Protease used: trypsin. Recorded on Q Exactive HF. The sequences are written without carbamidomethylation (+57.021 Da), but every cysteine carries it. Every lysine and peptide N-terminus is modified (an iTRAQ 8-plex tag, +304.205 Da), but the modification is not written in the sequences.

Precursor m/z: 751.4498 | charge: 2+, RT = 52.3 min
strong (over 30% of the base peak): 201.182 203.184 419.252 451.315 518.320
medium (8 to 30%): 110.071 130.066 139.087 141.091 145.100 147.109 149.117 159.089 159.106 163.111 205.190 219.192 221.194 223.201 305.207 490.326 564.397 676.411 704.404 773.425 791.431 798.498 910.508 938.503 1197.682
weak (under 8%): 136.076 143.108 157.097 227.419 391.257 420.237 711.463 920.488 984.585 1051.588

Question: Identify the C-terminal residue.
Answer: It is lysine (K).

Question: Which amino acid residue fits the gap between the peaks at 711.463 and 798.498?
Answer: Observed 87.035, residue mass 87.032, matched to serine (S).

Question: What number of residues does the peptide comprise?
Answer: Length: 7 residues.

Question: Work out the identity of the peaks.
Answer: b1+ at 419.25 | b2+ at 518.32 | y1+ at 451.32 | a2+ at 490.33 | b4+ at 791.43 | y2+ at 564.40 | b3+ at 704.40 | b4-H2O+ at 773.43 | y4+ at 798.50 | W immonium at 159.09 | b5+ at 938.50 | a5+ at 910.51 | a3+ at 676.41 | b6+ at 1051.59 | b5-H2O+ at 920.49 | a1+ at 391.26 | y3+ at 711.46 | y5+ at 984.59

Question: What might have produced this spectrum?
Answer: NVWSFLK
Certainty: 99%
Alternatives: none

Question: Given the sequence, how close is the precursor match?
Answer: Referenced to the computed m/z of 751.4530, the error is -4.2 ppm.

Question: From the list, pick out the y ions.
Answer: y1, y2, y3, y4 and y5.

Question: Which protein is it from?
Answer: Protein transport protein Sec31A (A0A8C2PGP4), residues 521 to 527 (other genes whose proteins hold it: 4).

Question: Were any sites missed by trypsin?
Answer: None were missed.